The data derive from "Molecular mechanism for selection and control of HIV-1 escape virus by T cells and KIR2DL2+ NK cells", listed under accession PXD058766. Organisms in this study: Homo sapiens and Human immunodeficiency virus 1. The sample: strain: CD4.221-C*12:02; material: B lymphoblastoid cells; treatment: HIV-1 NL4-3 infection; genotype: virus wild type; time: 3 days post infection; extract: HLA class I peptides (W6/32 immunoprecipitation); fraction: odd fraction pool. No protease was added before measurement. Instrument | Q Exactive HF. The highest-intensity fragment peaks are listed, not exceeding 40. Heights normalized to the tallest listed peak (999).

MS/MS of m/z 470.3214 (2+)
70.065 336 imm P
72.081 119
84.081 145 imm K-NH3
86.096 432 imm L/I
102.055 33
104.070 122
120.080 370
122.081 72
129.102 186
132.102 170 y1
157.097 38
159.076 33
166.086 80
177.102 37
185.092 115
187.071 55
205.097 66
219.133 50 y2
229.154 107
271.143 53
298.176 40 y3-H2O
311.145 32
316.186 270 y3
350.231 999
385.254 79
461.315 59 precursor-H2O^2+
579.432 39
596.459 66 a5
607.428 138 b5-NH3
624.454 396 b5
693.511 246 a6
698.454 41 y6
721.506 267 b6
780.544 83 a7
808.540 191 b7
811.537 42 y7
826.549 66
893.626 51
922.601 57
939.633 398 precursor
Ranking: {"KIRILPSL": 0.99}
Molecular formula: C44H82N12O10 | Matched intensity: 55% | Source protein: tRNA-dihydrouridine(20) synthase [NAD(P)+]-like (DUS2, Q9NX74) | Location: 155-162